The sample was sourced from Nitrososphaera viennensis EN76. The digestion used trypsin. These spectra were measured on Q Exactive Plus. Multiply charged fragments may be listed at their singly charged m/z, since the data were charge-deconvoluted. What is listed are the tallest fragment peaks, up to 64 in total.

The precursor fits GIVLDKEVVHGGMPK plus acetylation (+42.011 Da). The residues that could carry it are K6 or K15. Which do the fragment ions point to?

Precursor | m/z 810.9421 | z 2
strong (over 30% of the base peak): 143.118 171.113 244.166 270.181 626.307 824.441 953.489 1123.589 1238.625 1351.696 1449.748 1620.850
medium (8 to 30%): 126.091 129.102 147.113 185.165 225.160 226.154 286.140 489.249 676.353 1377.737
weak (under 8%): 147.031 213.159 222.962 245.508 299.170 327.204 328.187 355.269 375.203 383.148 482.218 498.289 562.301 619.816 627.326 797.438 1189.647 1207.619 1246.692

The site is K6, and the peptide is written GIVLDK[Acetyl]EVVHGGMPK. y2+ at 244.166, y6+ at 626.307 and y9+ at 953.489 can be explained by K6 but not by K15.

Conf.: 90%
Ions assigned: {"147.113": "y1+", "244.166": "y2+", "375.203": "y3+", "489.249": "y5+", "626.307": "y6+", "824.441": "y8+", "953.489": "y9+", "1123.589": "y10+", "562.301": "y10++", "1238.625": "y11+", "619.816": "y11++", "1351.696": "y12+", "676.353": "y12++", "171.113": "b2+", "270.181": "b3+", "498.289": "b5+", "797.438": "b7+", "1189.647": "b11+", "1246.692": "b12+", "1377.737": "b13+", "129.102": "y1-H2O+", "226.154": "y2-H2O+", "143.118": "a2+", "185.165": "internal IV-CO", "213.159": "internal IV", "286.140": "internal DK[Acetyl]", "328.187": "internal VLD", "383.148": "internal HGGM", "126.091": "immonium K(ac)-NH3"}